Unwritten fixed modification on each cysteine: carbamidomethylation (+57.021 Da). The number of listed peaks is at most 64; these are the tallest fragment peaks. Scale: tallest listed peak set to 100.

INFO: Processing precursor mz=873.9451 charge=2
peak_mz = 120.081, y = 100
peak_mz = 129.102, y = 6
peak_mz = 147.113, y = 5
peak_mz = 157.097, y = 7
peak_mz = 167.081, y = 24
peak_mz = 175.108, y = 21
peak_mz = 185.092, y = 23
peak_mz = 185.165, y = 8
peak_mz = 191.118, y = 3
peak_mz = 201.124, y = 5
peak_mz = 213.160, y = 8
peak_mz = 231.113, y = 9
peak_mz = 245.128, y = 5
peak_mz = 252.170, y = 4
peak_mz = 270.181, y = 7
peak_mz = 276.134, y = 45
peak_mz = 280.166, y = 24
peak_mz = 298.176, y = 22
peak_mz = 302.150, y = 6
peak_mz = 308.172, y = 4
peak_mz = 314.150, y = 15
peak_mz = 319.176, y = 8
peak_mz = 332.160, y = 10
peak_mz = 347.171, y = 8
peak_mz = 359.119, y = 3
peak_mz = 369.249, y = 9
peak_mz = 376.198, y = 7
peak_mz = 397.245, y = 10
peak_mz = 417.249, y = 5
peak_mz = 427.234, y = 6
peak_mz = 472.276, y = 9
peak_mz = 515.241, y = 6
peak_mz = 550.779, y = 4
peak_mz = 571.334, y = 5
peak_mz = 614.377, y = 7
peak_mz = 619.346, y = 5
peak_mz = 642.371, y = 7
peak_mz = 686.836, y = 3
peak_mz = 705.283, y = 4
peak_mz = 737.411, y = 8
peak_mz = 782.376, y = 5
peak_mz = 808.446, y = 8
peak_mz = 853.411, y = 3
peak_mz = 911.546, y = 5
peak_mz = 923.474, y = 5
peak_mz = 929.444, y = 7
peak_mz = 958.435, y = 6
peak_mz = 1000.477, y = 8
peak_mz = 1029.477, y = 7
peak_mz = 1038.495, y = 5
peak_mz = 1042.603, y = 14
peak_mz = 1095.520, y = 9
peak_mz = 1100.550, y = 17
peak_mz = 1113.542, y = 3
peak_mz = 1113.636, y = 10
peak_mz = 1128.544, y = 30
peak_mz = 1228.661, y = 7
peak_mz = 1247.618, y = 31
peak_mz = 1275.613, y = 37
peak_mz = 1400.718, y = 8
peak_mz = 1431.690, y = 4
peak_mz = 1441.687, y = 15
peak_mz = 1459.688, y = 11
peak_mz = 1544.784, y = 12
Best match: AGFAGDDAPRAVFPSIVG, probability 0.99
Mods: none; Formula: C79H119N21O24; Calculated monoisotopic mass: 1745.8737 Da; Cleavages seen: 12 of 17; Neutral mass: 1745.876 Da; Termini: one end was not made by the enzyme; Order not fixed by the main ion series: A1-F3, G5-D6, P9-R10, V17-G18
Identified fragments:
m/z 120.081: immonium F
m/z 157.097: y2-H2O
m/z 167.081: PS-H2O internal
m/z 175.108: y2
m/z 185.092: PS internal
m/z 185.165: IV-CO internal
m/z 201.124: SI internal
m/z 213.160: IV internal
m/z 245.128: FP internal
m/z 270.181: y3-H2O
m/z 276.134: b3
m/z 280.166: PSI-H2O internal
m/z 298.176: PSI internal
m/z 314.150: FPS-H2O internal
m/z 319.176: a4
m/z 332.160: FPS internal
m/z 347.171: b4
m/z 359.119: AGDD internal
m/z 397.245: PSIV internal
m/z 472.276: y5
m/z 515.241: b11++
m/z 571.334: PRAVF internal
m/z 619.346: y6
m/z 686.836: b14++
m/z 705.283: b8
m/z 958.435: b10
m/z 1029.477: b11
m/z 1042.603: y10
m/z 1100.550: a12
m/z 1113.636: y11
m/z 1128.544: b12
m/z 1228.661: y12
m/z 1247.618: a13
m/z 1275.613: b13
m/z 1400.718: y14
m/z 1441.687: b15-H2O
m/z 1459.688: b15

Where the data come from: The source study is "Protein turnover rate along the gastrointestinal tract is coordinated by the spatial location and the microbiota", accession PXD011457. The sample comes from Mus musculus. Protein digestion was performed with trypsin. Fragment ions were generated by HCD.